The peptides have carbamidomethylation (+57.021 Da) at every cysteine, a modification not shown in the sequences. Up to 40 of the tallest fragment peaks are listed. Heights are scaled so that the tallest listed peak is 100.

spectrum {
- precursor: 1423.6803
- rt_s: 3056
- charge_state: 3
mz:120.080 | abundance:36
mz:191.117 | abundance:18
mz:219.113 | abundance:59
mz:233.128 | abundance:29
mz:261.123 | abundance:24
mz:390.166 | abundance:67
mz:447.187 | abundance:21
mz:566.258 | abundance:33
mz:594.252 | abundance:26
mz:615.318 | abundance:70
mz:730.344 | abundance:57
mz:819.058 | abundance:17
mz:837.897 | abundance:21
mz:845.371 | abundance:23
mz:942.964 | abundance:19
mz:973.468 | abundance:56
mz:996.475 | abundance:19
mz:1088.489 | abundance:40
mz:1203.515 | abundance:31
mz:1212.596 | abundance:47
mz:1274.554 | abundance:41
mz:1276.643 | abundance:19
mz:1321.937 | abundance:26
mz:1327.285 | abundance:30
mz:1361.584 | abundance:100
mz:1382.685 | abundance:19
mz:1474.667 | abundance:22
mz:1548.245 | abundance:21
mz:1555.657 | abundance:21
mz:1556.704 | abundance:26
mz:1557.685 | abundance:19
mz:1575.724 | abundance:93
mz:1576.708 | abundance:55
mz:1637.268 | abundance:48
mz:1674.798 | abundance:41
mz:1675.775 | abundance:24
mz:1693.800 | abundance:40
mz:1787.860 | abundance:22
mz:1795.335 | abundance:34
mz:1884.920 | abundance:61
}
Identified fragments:
  1361.584 y13
  1575.724 y15
  615.318 y6
  390.166 int PYE
  1884.920 y18
  219.113 b2
  730.344 y7
  973.468 y9
  1212.596 y23^2
  1274.554 y12
  1674.798 y16
  1088.489 y10
  120.080 F immonium
  1795.335 y33^2
  1203.515 y11
  233.128 int PY-28
  594.252 int PYEGF
  261.123 int PY
  845.371 y8
  1787.860 y17
  1474.667 y14
  1548.245 y29-17^2
  447.187 int PYEG
  837.897 y16^2
  996.475 b9
  1276.643 y24^2
  942.964 y18^2
  1382.685 y26-17^2
  191.117 a2
Proposed sequence: FAAPYEGFICESDQTKPLSNQPIVTISADDKDDTANGPR selected as M+1 [more likely than not, 75%]; else FAAPYEGFICESDQ(+0.98)TKPLSNQPIVTISADDKDDTANGPR [less likely, 15%]
The 1 Da shift has two readings: isotope or deamidation.
Protein match: Cadherin-11 (CDH11, P55287) | Position in protein: 488-526 | Organism: Homo sapiens | Observed mass: 4268.019 Da (M+1 peak)

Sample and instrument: Sampled organism(s): Homo sapiens. Proteolysis: trypsin. MS/MS fragmentation: HCD.